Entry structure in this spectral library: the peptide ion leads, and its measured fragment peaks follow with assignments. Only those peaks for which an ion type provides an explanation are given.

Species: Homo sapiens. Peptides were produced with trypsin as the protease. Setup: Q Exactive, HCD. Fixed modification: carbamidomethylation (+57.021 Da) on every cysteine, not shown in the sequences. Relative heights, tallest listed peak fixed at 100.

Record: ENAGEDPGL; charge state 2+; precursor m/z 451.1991
102.055 25 a1
132.102 100 y1
171.113 9 y2-H2O
189.124 36 y2
226.082 53 b2-H2O
227.066 7 b2-NH3
244.092 27 b2
258.108 15 internal AGE
270.108 14 internal DPG
284.088 10 internal GED-H2O
286.176 92 y3
297.120 35 b3-H2O
302.097 21 internal GED
315.130 14 b3
354.141 24 b4-H2O
355.124 14 b4-NH3
372.151 9 b4
373.134 33 internal AGED
401.206 12 y4
483.184 12 b5-H2O
501.190 7 b5
598.210 10 b6-H2O
616.222 20 b6
753.268 9 b8-NH3
770.292 8 b8
Match probability: 99%